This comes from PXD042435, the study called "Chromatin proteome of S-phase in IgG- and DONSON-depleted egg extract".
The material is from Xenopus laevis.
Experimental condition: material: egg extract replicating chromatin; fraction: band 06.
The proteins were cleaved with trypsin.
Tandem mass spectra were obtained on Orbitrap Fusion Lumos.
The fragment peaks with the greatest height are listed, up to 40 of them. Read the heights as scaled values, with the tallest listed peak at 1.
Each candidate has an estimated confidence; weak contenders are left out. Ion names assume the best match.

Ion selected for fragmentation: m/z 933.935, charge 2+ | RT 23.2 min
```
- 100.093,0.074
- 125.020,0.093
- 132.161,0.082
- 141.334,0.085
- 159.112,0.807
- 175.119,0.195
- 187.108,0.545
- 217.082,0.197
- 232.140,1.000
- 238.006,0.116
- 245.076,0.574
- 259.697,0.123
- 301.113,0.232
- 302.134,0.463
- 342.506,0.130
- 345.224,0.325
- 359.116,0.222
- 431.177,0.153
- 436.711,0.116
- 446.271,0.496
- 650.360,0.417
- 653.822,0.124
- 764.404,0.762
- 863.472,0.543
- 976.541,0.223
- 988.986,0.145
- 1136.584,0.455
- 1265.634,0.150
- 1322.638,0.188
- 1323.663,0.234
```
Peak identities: [(159.112, "a2"), (175.119, "y1"), (187.108, "b2"), (217.082, "internal DE-CO"), (232.140, "y2"), (245.076, "internal DE"), (301.113, "internal ENG"), (302.134, "b3"), (345.224, "y3"), (359.116, "internal DEN"), (431.177, "b4"), (446.271, "y4"), (650.360, "y6"), (764.404, "y7"), (863.472, "y8"), (1136.584, "y10"), (1265.634, "y11")]
Candidate: SVDENGEC[+57.0215]IVNGFTIGR
Assignment confidence: 99%
Other contenders: none
Modifications: carbamidomethylation on C8
Formula: C77H123N23O29S
Intensity explained: 81%
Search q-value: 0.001
Order not shown by the fragments: S1-V2, N5-G6, C8-I9, G12-F13